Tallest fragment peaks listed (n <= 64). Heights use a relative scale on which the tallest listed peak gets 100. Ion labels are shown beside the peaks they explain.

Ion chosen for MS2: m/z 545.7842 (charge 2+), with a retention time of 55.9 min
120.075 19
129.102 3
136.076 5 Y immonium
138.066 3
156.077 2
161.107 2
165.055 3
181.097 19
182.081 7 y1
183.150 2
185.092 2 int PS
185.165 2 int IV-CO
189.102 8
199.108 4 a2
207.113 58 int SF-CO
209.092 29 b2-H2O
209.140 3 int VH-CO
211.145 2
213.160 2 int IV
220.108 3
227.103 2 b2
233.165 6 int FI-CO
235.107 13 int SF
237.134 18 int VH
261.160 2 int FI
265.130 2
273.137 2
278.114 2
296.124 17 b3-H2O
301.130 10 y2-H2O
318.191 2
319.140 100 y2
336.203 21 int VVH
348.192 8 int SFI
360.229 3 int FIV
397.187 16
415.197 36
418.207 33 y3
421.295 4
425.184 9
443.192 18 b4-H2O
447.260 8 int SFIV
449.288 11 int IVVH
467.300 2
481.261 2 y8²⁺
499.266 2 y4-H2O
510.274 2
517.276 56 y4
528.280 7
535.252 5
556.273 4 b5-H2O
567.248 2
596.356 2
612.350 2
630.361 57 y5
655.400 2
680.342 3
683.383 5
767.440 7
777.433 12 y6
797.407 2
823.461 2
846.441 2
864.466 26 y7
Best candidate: EPSFIVVHY
Confidence: 99%
Next best: n/a
Modifications: none
Calculated mass: 1089.5495 Da
Precursor mass error: +4.0 ppm
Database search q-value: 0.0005
Protein: Unconventional myosin-XIX (MYO19, Q96H55)
Observed mass: 1089.554 Da
Residues the ladder does not order: none

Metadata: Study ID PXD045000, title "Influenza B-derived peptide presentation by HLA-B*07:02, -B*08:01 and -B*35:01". The sample derives from Homo sapiens. Conditions of this sample: strain: C1R.B*35:01; material: B-lymphoblastoid cells; genotype: transfected with HLA-B*35:01; treatment: uninfected; extract: HLA class I peptides immunopurified with W6/32 antibody; fraction: pool 4. There was no protease digestion in this experiment. The mass spectrometer was Q Exactive.